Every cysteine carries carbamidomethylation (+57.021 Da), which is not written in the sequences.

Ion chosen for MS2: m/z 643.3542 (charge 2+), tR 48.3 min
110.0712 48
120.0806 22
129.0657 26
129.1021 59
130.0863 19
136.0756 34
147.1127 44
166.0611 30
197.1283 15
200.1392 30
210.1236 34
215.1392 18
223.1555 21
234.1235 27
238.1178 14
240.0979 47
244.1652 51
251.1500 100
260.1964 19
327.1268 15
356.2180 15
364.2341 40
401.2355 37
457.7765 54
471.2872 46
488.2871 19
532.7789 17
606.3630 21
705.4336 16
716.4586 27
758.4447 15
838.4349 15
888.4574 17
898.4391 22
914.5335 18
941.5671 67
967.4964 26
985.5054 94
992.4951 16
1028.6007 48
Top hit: EQSPQTLLELK
How sure: high
Other candidates: none in contention
PTMs: none | Molecular formula: C56H96N14O20 | Share of listed intensity explained: 31% | Bond coverage: 5 of 10 | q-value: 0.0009 | Neutral mass: 1284.694 Da | Stretches of unproven order: E1-Q2, P4-Q5, T6-E9
Fragment assignments: 129.1021 y_1-H2O; 130.0863 y_1-NH3; 147.1127 y_1; 240.0979 b_2-H2O; 260.1964 y_2; 327.1268 b_3-H2O; 356.2180 int. LLE; 471.2872 y_8 2+; 716.4586 y_6; 941.5671 y_8; 1028.6007 y_9

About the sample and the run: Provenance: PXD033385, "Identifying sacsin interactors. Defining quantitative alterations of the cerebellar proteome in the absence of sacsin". Organisms in this study: Homo sapiens and Mus musculus. Sample details: strain: C57BL/6; material: cerebellum; genotype: Sacs knockout; extract: whole tissue lysate (8 M urea); method: Orbitrap Exploris 480. Protein digestion was performed with trypsin. Fragmentation technique: HCD.